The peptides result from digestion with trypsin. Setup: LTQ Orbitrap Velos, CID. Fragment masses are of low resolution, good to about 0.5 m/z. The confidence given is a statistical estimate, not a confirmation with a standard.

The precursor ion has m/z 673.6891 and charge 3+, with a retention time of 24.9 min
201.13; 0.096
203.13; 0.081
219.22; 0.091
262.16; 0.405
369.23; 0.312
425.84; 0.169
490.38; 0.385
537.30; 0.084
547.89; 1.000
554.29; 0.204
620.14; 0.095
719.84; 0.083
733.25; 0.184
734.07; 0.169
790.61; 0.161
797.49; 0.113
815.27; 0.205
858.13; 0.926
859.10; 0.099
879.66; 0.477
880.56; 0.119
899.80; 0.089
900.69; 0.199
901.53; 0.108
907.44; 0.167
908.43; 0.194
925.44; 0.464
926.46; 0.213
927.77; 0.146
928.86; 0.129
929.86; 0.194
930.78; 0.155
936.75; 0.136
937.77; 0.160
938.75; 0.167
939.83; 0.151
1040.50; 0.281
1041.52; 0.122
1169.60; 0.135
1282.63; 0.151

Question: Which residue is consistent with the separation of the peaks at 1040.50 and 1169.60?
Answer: The interval measures 129.10 and matches glutamate (E), residue mass 129.04.

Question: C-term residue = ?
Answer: That is arginine (R).

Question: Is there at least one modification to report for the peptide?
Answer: Reportable modification: yes; an iTRAQ 8-plex tag on the N-terminus and an iTRAQ 8-plex tag on K1.

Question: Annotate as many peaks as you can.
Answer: 262.16 is y2 +SR | 554.29 is y4 +YE | 797.49 is y6 +NE | 925.44 is y7 +Q | 1040.50 is y8 +D | 1169.60 is y9 +E | 1282.63 is y10 +L | 369.23 is b1(2+) +[iTRAQ8plex]-K[iTRAQ8plex] | 425.84 is b2(2+) +L | 490.38 is b3(2+) +E | 547.89 is b4(2+) +D | 733.25 is b7(2+) +QNE | 815.27 is b8(2+) +Y | 879.66 is b9(2+) +E | 537.30 is y4-NH3 | 907.44 is y7-H2O | 908.43 is y7-NH3 | 926.46 is y7+i | 1041.52 is y8+i

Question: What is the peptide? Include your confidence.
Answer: [iTRAQ8plex]-K[iTRAQ8plex]LEDQNEYESR (firm, 99%)

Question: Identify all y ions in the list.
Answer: y2, y4, y6, y7, y8, y9 and y10.

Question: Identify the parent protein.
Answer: Oxysterol-binding protein (Osbpl9, A0A8I6ANM6, Rattus norvegicus), residues 679 to 689.

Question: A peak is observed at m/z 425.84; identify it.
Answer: Peak at m/z 425.84, assigned b2(2+): the first 2 residues (KL), charge 2+.